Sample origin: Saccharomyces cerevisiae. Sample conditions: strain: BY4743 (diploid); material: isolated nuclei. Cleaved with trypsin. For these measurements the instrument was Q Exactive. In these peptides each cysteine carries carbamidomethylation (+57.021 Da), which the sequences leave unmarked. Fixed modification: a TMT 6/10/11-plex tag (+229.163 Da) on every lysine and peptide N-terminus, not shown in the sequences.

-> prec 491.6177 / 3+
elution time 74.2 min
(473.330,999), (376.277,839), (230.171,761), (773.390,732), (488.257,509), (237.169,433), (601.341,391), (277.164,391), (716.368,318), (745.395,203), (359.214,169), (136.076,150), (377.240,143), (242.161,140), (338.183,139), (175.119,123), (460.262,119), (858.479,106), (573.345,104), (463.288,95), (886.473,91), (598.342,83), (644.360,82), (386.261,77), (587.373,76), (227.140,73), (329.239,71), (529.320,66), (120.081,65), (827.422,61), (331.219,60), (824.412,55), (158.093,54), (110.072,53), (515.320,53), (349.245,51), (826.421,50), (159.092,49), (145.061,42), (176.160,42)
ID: EELN(deam)GLNPK
Assignment confidence: 0.99
Other possibilities: none in contention
Modifications: deamidation on N4
Formula: C59[13C]8H111N13[15N]2O21
Monoisotopic mass: 1471.8288 Da
Precursor error: +1.7 ppm
Matched intensity: 73%
Bond coverage: 8 of 8
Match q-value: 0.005
Species: Saccharomyces cerevisiae
Measured neutral mass: 1471.831 Da
Order not fixed by the main ion series: none
Ions assigned:
y1: 376.28
y2: 473.33
y2++: 237.17
y3: 587.37
b1: 359.21
b2: 488.26
b3: 601.34
b4: 716.37
b5: 773.39
b6: 886.47
a1: 331.22
a2: 460.26
a3: 573.35
a5: 745.40
a6: 858.48
intact tag: 230.17